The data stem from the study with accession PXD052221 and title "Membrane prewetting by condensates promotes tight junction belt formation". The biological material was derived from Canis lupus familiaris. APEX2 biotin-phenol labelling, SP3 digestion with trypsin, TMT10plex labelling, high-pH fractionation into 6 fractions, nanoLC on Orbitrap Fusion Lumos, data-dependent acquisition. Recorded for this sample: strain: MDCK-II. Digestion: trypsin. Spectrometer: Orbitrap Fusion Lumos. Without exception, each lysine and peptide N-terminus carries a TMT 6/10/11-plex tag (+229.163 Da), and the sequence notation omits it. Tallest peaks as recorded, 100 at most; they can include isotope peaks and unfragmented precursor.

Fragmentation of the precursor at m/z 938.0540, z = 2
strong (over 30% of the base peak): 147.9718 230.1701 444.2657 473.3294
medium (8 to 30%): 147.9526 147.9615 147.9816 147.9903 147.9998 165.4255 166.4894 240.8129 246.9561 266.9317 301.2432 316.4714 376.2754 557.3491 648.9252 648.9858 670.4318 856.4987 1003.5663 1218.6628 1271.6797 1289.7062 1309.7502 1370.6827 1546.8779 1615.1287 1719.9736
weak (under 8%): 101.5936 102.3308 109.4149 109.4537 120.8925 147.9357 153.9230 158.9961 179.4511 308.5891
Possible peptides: {"VDLLGEFQSALPK": "confident, 99%"}
Modified residues: only the fixed ones
Theoretical neutral mass: 1874.0919 Da
Mass error: +0.8 ppm
Matched intensity: 59%
Bonds covered: 10 of 12
Protein match: Interferon stimulated exonuclease 20 like 2 (ISG20L2, A0A8C0RAD9)
Observed mass: 1874.093 Da
Peak identities: y1 (376.2754); y2 (473.3294); y12 (1546.8779); b2 (444.2657); b3 (557.3491); b4 (670.4318); b6 (856.4987); b7 (1003.5663); b9 (1218.6628); b10 (1289.7062); b10-H2O (1271.6797); a1 (301.2432); cleaved tag (230.1701)